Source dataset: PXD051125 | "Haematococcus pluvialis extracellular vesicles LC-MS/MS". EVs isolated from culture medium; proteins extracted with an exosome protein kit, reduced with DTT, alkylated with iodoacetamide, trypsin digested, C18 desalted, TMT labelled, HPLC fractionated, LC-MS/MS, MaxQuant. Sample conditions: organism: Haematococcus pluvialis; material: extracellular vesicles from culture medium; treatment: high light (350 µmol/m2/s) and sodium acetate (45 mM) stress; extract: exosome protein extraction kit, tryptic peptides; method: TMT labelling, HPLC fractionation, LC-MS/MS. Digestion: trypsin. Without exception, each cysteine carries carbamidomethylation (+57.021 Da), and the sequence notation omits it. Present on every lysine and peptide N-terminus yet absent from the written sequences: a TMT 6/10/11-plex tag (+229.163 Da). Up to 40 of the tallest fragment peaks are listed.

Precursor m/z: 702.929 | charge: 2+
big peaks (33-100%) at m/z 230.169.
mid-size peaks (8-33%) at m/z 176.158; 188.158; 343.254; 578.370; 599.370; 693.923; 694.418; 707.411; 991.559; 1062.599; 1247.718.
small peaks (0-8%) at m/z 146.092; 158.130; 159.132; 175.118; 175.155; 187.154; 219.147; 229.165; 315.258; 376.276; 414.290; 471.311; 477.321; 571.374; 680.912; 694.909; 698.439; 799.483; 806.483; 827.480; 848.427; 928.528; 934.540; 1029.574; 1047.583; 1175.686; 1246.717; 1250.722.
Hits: {"IAGQVETTK": 0.99}
Formula: C56[13C]8H111N13[15N]2O19 | Intensity explained: 69% | Backbone bonds with an ion: 8 of 8 | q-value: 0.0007 | Measured neutral mass: 1403.843 Da | Order not shown by the fragments: none
Fragment annotation: y1 376.276, y2 477.321, y3 578.370, y4 707.411, y5 806.483, y6 934.540, y7 991.559, y8 1062.599, b1 343.254, b2 414.290, b3 471.311, b4 599.370, b5 698.439, b6 827.480, b7 928.528, b8 1029.574, a1 315.258, a4 571.374, a6 799.483, prec-H2O 2+ 693.923, prec-NH3 2+ 694.418, intact tag 230.169